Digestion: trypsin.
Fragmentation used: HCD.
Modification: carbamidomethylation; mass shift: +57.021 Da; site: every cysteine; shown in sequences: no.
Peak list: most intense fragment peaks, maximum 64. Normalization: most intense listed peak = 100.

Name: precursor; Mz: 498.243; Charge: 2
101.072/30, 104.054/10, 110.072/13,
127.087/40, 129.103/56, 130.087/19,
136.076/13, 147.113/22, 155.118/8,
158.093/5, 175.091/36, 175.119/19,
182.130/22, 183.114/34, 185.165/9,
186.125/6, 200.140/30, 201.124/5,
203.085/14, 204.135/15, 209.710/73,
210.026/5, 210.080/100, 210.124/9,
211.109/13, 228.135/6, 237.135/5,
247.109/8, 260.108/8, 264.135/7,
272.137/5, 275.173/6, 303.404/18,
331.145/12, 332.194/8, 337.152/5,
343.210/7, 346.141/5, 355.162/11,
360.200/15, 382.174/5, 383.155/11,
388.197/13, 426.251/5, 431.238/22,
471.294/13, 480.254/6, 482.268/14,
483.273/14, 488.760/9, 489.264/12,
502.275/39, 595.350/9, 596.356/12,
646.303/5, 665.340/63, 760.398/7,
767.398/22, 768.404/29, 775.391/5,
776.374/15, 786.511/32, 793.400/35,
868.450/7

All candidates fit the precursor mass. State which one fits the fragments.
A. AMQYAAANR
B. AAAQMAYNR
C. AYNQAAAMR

Pick A, AMQYAAANR. Matched fragment ions of the b and y series: 8 for A, 1 for B and 1 for C.

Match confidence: 99%
Matched peaks: 101.072 = Q immonium, 104.054 = M immonium, 136.076 = Y immonium, 158.093 = y1-NH3, 175.091 = a2, 175.119 = y1, 203.085 = b2, 272.137 = y2-NH3, 331.145 = b3, 360.200 = y3, 431.238 = y4, 502.275 = y5, 665.340 = y6, 776.374 = y7-NH3, 793.400 = y7